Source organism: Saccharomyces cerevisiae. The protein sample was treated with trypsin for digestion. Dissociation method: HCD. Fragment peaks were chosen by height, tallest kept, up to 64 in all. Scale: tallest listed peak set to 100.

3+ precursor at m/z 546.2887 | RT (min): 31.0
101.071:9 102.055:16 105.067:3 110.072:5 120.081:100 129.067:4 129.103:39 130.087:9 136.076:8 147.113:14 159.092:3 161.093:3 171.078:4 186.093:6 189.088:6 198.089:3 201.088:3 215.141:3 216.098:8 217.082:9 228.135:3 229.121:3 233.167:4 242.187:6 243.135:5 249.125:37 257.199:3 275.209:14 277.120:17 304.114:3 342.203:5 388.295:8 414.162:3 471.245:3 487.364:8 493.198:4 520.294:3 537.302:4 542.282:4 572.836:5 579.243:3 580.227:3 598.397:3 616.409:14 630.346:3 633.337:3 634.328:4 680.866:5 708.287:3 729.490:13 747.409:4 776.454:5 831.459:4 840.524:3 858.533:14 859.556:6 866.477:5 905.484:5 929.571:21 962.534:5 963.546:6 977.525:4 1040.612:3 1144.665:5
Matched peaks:
immonium Q 101.071
immonium E 102.055
immonium F 120.081
y1-H2O 129.103
y1-NH3 130.087
y1 147.113
TD-CO internal 189.088
SQ-H2O internal 198.089
AE internal 201.088
EI-CO internal 215.141
SQ internal 216.098
TD internal 217.082
EV internal 229.121
IK internal 242.187
EI internal 243.135
a2 249.125
y2-H2O 257.199
y2 275.209
b2 277.120
TDS internal 304.114
IEV internal 342.203
y3 388.295
EIEV internal 471.245
y4 487.364
b4 493.198
y10++ 572.836
b5 580.227
y5-H2O 598.397
y5 616.409
y11++ 630.346
y12++ 680.866
b6 708.287
y6 729.490
y7-H2O 840.524
y7 858.533
y8 929.571
y9-NH3 1040.612
y10 1144.665
Possible sequences:
  FETDSQAEIEVIKK	firm
Modifications: none
Molecular formula: C72H117N17O26
Monoisotopic mass: 1635.8356 Da
Error: +5.3 ppm
Share of listed intensity explained: 79%
Backbone bonds with an ion: 12 of 13
Source protein: C-1-tetrahydrofolate synthase, mitochondrial (MIS1, P09440)
Observed mass: 1635.844 Da
Stretches of unproven order: F1-E2